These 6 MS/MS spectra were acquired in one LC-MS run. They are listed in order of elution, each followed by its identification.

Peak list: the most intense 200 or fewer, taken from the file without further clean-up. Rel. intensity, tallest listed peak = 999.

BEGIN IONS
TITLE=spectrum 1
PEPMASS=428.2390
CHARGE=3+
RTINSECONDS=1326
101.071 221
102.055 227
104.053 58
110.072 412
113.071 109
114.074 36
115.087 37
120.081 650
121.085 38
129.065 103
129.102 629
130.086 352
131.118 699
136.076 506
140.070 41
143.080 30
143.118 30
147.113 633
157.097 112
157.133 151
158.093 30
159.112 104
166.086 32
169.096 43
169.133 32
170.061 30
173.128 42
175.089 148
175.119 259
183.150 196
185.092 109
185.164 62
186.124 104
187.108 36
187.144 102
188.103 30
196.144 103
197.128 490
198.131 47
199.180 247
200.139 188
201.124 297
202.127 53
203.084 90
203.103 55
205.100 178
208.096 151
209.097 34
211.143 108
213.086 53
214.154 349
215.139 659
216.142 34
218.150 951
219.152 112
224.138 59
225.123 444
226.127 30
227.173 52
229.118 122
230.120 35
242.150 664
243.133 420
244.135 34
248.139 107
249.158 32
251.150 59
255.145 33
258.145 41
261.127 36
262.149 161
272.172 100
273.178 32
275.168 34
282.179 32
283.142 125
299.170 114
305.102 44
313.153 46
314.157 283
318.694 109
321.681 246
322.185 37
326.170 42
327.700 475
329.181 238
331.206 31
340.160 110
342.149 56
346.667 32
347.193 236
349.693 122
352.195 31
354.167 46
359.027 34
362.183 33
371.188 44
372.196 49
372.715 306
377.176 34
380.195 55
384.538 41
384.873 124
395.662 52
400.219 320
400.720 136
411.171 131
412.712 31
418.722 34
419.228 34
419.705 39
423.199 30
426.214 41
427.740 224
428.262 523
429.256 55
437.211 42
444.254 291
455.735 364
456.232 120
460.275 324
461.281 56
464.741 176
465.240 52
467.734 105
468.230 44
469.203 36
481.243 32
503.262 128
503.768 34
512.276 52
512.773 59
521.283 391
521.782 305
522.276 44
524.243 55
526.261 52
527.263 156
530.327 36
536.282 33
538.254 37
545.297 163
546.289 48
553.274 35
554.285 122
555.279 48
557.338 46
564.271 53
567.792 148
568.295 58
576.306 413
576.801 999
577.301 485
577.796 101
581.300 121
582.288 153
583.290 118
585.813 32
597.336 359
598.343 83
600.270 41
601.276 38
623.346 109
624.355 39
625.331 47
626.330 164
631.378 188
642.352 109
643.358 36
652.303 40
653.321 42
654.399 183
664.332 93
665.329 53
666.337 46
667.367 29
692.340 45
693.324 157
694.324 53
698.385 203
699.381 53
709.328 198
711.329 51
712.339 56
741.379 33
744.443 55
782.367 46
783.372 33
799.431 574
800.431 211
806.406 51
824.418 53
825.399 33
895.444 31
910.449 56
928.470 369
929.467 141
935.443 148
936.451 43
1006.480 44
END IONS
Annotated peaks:
y1 +K 147.113
y2 +A 218.150
y3 +E 347.193
y4 +I 460.275
y5 +H 597.336
y5(2+) 299.170
y6 +T 698.385
y6(2+) 349.693
y7 +T 799.431
y7(2+) 400.219
y8 +E 928.470
y8(2+) 464.741
y9(2+) +L 521.283
b2 +IQ 242.150
y1-18 129.102
y1-17 130.086
y2-18 200.139
y2-17 201.124
y3-18 329.181
y8-18(2+) 455.735
y9-18(2+) 512.276
y9-17(2+) 512.773
y10-18(2+) 576.306
y10-17(2+) 576.801
b2-18 224.138
b2-17 225.123
b7-17 806.406
a2 214.154
internal TT-18 185.092
internal TT 203.103
internal LE-28 215.139
internal LE 243.133
internal HI 251.150
internal TTH 340.160
internal THI 352.195
internal HIE-18 362.183
internal HIE 380.195
internal ETTH 469.203
internal THIE 481.243
immonium Q 101.071
immonium E 102.055
immonium H 110.072
y2-17 iso1 202.127
internal LE-28 iso1 216.142
y2 iso1 219.152
b2-17 iso1 226.127
internal LE iso1 244.135
y7(2+) iso1 400.720
y4 iso1 461.281
y8(2+) iso1 465.240
y9(2+) iso1 521.782
y10-17(2+) iso1 577.301
y5 iso1 598.343
y7 iso1 800.431
y8 iso1 929.467
Rank 1: IQLETTHIEAK
Posterior probability: 99%
Error: +1.8 ppm
Bonds covered: 9 of 10
Organism: Psylliodes chrysocephalus
Order not shown by the fragments: I1-Q2

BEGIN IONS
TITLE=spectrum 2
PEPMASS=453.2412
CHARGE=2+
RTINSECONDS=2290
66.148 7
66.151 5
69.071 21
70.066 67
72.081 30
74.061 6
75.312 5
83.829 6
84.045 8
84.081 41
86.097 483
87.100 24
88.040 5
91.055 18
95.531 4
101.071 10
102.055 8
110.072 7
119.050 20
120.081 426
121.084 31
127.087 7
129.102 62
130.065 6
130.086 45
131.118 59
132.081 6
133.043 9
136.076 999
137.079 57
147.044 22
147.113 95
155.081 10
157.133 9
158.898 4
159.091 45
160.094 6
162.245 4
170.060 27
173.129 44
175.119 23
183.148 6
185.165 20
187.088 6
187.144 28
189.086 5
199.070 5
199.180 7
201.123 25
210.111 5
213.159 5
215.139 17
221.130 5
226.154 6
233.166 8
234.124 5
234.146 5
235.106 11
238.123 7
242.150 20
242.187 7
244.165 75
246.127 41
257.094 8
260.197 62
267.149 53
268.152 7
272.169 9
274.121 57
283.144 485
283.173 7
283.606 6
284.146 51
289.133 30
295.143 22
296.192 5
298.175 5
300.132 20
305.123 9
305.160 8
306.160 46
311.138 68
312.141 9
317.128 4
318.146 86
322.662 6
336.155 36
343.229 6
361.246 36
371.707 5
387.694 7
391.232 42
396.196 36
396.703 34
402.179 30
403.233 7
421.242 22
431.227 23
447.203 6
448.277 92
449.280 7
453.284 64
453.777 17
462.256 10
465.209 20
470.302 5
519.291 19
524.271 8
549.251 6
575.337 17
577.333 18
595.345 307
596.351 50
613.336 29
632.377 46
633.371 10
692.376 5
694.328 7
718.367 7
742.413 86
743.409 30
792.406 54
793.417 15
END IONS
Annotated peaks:
y1 +K 147.113
y2 +I 260.197
y3 +T 361.246
y4 +S 448.277
y5 +F 595.345
y5(2+) 298.175
y6 +F 742.413
y6(2+) 371.707
b2 +YF 311.138
y1-18 129.102
y1-17 130.086
y2-18 242.187
y5-18 577.333
a2 283.144
internal TI-28 187.144
internal ST 189.086
internal TI 215.139
internal FS 235.106
internal FF-28 267.149
internal FF 295.143
internal FST-18 318.146
internal FST 336.155
immonium T 74.061
immonium K-17 84.081
immonium L/I 86.097
immonium F 120.081
immonium Y 136.076
immonium L/I iso1 87.100
immonium F iso1 121.084
immonium Y iso1 137.079
internal FF-28 iso1 268.152
a2 iso1 284.146
b2 iso1 312.141
y4 iso1 449.280
y5 iso1 596.351
Rank 1: YFFSTIK
Posterior probability: 99%
Error: -1.8 ppm
Bonds covered: 6 of 6
Order not shown by the fragments: none

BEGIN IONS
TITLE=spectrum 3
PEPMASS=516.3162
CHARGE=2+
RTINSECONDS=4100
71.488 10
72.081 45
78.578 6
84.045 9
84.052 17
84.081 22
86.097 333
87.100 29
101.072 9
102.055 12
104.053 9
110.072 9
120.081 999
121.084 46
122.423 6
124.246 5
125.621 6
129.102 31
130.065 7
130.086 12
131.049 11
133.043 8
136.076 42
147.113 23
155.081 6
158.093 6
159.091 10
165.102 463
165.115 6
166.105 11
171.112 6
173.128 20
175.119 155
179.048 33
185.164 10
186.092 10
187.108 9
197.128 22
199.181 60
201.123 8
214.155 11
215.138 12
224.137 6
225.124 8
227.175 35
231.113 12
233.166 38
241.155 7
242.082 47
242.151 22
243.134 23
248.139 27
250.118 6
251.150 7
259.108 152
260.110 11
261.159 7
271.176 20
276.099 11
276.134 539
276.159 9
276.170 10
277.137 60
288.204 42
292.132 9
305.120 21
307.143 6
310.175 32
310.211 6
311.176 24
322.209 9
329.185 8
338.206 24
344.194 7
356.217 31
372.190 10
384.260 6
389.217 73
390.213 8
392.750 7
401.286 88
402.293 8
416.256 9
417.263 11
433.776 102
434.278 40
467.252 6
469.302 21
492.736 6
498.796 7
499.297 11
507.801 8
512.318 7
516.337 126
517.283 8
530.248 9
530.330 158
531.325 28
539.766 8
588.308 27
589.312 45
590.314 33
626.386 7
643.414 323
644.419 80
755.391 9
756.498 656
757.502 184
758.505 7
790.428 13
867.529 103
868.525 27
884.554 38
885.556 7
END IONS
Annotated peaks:
y1 +R 175.119
y2 +I 288.204
y3 +L 401.286
y4 +E 530.330
y5 +L 643.414
y5(2+) 322.209
y6 +L 756.498
y7 +Q 884.554
b2 +FQ 276.134
b3 +L 389.217
y1-17 158.093
y2-17 271.176
y3-17 384.260
y4-18 512.318
y5-17 626.386
y7-17 867.529
y7-18(2+) 433.776
b2-17 259.108
b3-17 372.190
a2 248.139
p-17(2+) 507.801
internal LL-28 199.181
internal QL-28 214.155
internal LE-28 215.138
internal LE-18 225.124
internal LL 227.175
internal QL 242.151
internal LE 243.134
internal LLE-18 338.206
internal LLE 356.217
internal LLEL 469.302
immonium E-18 84.045
immonium L/I 86.097
immonium Q 101.072
immonium E 102.055
immonium F 120.081
immonium L/I iso1 87.100
immonium F iso1 121.084
b2-17 iso1 260.110
b2 iso1 277.137
y3 iso1 402.293
y7-18(2+) iso1 434.278
y5 iso1 644.419
y6 iso1 757.502
y6 iso2 758.505
y7-17 iso1 868.525
y7 iso1 885.556
Rank 1: FQLLELIR
Posterior probability: 99%
Error: +0.3 ppm
Bonds covered: 7 of 7
Organism: Psylliodes chrysocephalus
Order not shown by the fragments: none

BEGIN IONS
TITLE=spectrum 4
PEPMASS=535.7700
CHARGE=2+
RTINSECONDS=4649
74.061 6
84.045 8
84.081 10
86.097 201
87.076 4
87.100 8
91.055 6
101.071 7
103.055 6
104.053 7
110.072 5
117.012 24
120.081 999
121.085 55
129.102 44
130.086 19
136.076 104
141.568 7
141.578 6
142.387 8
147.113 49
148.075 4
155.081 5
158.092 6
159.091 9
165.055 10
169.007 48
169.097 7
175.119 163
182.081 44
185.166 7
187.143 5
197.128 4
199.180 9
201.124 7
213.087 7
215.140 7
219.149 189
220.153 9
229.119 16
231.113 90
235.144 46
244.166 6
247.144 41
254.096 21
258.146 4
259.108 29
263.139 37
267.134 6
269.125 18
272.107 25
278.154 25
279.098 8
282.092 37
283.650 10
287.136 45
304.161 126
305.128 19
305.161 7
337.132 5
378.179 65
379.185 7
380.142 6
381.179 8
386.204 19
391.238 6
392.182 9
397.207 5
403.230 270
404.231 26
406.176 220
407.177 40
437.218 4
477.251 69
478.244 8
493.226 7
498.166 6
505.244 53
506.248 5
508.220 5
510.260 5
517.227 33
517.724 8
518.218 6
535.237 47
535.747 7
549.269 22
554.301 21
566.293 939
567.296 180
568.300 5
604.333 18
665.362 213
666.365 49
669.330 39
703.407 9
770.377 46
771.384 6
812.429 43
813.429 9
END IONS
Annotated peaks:
y1 +R 175.119
y2 +E 304.161
y3 +V 403.230
y4 +Y 566.293
y4(2+) 283.650
y5 +V 665.362
y6 +F 812.429
b2 +[Gln->pyro-Glu]-QF 259.108
b3 +F 406.176
b4 +V 505.244
y1-17 158.092
y2-17 287.136
y3-17 386.204
y4-17 549.269
a1 84.045
a2 231.113
a3 378.179
a4 477.251
internal VE-28 201.124
internal FV-28 219.149
internal VE 229.119
internal VY-28 235.144
internal FV 247.144
internal VY 263.139
internal YVE 392.182
immonium Q 101.071
immonium F 120.081
immonium Y 136.076
immonium F iso1 121.085
internal FV-28 iso1 220.153
y2 iso1 305.161
a3 iso1 379.185
y3 iso1 404.231
b3 iso1 407.177
b4 iso1 506.248
y4 iso1 567.296
y4 iso2 568.300
y5 iso1 666.365
y6 iso1 813.429
Rank 1: [Gln->pyro-Glu]-QFFVYVER
Posterior probability: 99%
Error: +2.0 ppm
Bonds covered: 6 of 7
Organism: Psylliodes chrysocephalus
Order not shown by the fragments: Q1-F2

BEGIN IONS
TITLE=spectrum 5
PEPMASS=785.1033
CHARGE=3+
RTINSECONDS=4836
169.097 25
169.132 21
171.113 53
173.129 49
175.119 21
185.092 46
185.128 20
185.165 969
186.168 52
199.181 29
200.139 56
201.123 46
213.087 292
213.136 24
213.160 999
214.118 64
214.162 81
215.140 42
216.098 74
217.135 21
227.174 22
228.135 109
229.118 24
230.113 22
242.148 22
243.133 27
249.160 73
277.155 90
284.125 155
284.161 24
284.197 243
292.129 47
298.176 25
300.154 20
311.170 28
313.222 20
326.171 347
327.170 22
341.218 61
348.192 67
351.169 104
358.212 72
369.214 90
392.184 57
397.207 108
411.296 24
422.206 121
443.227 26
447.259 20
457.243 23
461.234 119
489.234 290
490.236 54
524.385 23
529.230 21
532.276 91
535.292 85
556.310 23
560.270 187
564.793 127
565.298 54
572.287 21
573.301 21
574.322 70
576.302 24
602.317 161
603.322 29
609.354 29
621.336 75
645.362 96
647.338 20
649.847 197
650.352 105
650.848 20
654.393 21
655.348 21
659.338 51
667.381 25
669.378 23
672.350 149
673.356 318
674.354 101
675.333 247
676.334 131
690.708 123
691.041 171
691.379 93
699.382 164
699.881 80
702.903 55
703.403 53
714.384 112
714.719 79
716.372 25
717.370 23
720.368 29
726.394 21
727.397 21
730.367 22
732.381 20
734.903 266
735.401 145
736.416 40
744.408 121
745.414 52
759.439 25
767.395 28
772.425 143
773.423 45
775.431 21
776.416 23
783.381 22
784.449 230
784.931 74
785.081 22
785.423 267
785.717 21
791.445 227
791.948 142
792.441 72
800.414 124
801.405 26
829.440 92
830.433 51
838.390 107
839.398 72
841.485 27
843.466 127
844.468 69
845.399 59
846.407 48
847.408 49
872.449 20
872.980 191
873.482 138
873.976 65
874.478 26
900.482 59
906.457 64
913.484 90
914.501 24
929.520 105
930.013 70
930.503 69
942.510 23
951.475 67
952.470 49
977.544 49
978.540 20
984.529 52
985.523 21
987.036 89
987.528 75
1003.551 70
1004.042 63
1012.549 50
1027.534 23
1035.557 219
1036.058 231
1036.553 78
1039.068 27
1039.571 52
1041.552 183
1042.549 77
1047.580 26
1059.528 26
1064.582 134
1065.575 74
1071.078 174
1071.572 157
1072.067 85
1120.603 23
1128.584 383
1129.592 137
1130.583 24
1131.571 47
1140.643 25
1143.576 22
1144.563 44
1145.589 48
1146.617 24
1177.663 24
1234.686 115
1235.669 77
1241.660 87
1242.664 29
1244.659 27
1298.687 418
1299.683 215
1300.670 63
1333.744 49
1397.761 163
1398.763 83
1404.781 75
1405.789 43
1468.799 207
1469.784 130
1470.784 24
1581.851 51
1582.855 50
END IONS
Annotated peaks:
y3 +GM[Oxidation]K 351.169
y4 +A 422.206
y5 +L 535.292
y6 +H 672.350
y7 +Q 800.414
y8 +I 913.484
y8(2+) 457.243
y9 +A 984.529
y10 +G 1041.552
y11 +S 1128.584
y11(2+) 564.793
y12 +I 1241.660
y12(2+) 621.336
y13 +G 1298.687
y13(2+) 649.847
y14 +V 1397.761
y14(2+) 699.382
y15 +A 1468.799
y15(2+) 734.903
y16(2+) +I 791.445
y17(2+) +Y 872.980
y18(2+) +L 929.520
y19(2+) +D 987.036
y20(2+) +P 1035.557
y20(3+) 690.708
y21(2+) +A 1071.078
y21(3+) 714.384
y22(2+) +V 1120.603
b2 +IV 213.160
b3 +A 284.197
b6 +PDL 609.354
b7 +Y 772.425
y4-64 358.212
y7-17 783.381
y11-64 1064.582
y12-64 1177.663
y13-64 1234.686
y14-64(2+) 667.381
y15-64(2+) 702.903
y15-17(2+) 726.394
y16-64(2+) 759.439
y20-64(2+) 1003.551
a2 185.165
internal AP 169.097
internal VA 171.113
internal IS-28 173.129
internal PD-28 185.092
internal IA 185.128
internal IS 201.123
internal PD 213.087
internal SGA 216.098
internal AVG 228.135
internal DL 229.118
internal IQ 242.148
internal LY-28 249.160
internal LY 277.155
internal APD 284.125
internal PDL 326.171
internal IAVG 341.218
internal YIA 348.192
internal DLY 392.184
internal APDL 397.207
internal YIAV 447.259
internal PDLY 489.234
internal PDLYI 602.317
internal PDLYIA 673.356
a2 iso1 186.168
b2 iso1 214.162
internal PDLY iso1 490.236
y11(2+) iso1 565.298
internal PDLYI iso1 603.322
y13(2+) iso1 650.352
y13(2+) iso2 650.848
internal PDLYIA iso1 674.354
y20(3+) iso1 691.041
y20(3+) iso2 691.379
y14(2+) iso1 699.881
y15-64(2+) iso1 703.403
y21(3+) iso1 714.719
y15(2+) iso1 735.401
b7 iso1 773.423
y16(2+) iso1 791.948
y17(2+) iso1 873.482
y17(2+) iso2 873.976
y17(2+) iso3 874.478
y9 iso1 985.523
y20(2+) iso1 1036.058
y20(2+) iso2 1036.553
y10 iso1 1042.549
y21(2+) iso1 1071.572
y21(2+) iso2 1072.067
y11 iso1 1129.592
y12 iso1 1242.664
y13 iso1 1299.683
y14 iso1 1398.763
Rank 1: IVAPDLYIAVGISGAIQHLAGM[Oxidation]K
Posterior probability: 99%
Error: +0.2 ppm
Bonds covered: 20 of 22
Organism: Psylliodes chrysocephalus
Order not shown by the fragments: G21-K23

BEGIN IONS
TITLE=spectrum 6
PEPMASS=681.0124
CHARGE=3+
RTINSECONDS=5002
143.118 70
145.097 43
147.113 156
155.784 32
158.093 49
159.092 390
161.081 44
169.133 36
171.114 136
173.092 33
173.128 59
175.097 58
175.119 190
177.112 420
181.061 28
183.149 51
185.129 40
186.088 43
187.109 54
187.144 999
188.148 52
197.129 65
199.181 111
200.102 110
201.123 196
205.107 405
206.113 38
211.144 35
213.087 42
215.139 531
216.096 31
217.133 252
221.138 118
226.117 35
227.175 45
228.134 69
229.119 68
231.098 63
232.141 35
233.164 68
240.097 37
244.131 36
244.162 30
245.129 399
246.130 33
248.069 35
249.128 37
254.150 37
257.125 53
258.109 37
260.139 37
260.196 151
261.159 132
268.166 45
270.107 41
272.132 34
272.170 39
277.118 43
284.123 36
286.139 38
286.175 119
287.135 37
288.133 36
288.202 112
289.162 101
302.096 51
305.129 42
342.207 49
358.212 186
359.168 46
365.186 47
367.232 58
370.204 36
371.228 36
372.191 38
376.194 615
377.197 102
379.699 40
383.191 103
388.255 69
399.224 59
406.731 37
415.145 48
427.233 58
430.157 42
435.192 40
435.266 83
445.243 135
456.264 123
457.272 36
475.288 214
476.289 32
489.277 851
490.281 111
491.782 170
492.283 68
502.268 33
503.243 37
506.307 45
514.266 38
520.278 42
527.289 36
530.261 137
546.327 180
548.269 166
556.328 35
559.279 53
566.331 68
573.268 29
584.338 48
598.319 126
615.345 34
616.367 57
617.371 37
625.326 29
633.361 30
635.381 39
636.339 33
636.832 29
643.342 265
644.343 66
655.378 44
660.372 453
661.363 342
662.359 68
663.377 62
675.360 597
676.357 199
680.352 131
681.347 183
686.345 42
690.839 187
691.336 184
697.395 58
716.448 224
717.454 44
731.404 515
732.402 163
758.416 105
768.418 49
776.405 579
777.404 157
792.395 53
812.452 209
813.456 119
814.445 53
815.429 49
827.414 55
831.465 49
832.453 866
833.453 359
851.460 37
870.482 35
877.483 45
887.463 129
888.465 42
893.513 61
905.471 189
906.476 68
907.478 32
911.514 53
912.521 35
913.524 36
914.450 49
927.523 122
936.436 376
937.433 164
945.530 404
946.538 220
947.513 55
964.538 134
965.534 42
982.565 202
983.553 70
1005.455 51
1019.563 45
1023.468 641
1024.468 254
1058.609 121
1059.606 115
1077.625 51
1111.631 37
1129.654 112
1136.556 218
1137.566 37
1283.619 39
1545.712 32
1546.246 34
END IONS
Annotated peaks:
y1 +R 175.119
y2 +N 289.162
y3 +S 376.194
y4 +I 489.277
y5 +W 675.360
y6 +T 776.405
y7 +C[Carbamidomethyl] 936.436
y8 +S 1023.468
y9 +L 1136.556
y10 +F 1283.619
y11(2+) +P 690.839
b2 +LG 171.114
b5 +TEF 548.269
b6 +L 661.363
b7 +P 758.416
b8 +F 905.471
y1-17 158.093
y2-17 272.132
y3-17 359.168
y6-18(2+) 379.699
y8-18 1005.455
b3-18 254.150
b4-18 383.191
b5-18 530.261
b6-18 643.342
b8-18 887.463
a2 143.118
a3 244.162
a5 520.278
a6 633.361
a8 877.483
internal FLP 358.212
internal PFLS 445.243
immonium W 159.092
y3 iso1 377.197
y4 iso1 490.281
b6-18 iso1 644.343
y5 iso1 676.357
y11(2+) iso1 691.336
y6 iso1 777.404
b8-18 iso1 888.465
b8 iso1 906.476
b8 iso2 907.478
y7 iso1 937.433
y8 iso1 1024.468
y9 iso1 1137.566
Rank 1: LGTEFLPFLSC[Carbamidomethyl]TWISNR
Posterior probability: 99%
Error: +0.7 ppm
Bonds covered: 13 of 16
Organism: Psylliodes chrysocephalus
Order not shown by the fragments: L1-G2, T3-F5

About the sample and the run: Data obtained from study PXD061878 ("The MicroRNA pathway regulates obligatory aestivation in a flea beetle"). Organism(s): Psylliodes chrysocephalus. Recorded for this sample: material: whole body, adult females (pool of 4). enzyme=trypsin. Setup: Q Exactive, HCD.